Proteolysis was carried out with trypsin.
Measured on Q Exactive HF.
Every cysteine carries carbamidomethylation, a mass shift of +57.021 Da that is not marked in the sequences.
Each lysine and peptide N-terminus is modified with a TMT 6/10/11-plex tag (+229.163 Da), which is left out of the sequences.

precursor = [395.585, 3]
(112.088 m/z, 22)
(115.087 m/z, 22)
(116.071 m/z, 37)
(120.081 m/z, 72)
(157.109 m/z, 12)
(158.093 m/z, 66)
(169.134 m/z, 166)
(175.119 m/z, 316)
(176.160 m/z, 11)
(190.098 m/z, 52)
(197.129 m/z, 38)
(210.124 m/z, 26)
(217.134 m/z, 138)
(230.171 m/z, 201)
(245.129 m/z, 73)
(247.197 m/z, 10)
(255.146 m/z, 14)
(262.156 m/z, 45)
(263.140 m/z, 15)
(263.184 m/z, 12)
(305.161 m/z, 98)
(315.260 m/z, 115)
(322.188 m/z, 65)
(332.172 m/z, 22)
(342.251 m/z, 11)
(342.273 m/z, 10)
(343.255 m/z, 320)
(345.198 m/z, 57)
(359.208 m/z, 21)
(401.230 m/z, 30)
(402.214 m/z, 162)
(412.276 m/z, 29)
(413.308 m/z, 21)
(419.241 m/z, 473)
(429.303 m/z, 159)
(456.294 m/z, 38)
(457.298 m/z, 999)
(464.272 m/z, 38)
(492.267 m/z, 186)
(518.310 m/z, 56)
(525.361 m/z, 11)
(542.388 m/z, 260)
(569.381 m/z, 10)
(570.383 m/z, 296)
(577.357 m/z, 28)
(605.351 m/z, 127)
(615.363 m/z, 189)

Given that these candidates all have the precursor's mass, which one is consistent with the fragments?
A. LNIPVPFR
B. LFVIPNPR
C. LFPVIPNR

Final answer: A, LNIPVPFR.

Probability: 0.99
Ions assigned:
y1	175.119
y2	322.188
y3	419.241
y3++	210.124
y4	518.310
y5	615.363
b1	343.255
b2	457.298
b3	570.383
y1-H2O	157.109
y1-NH3	158.093
y2-NH3	305.161
y3-H2O	401.230
y3-NH3	402.214
a1	315.260
a2	429.303
a3	542.388
internal PV-CO	169.134
internal PV	197.129
internal PF-CO	217.134
internal PF	245.129
imm(R-NH3)	112.088
imm(F)	120.081
intact tag	230.171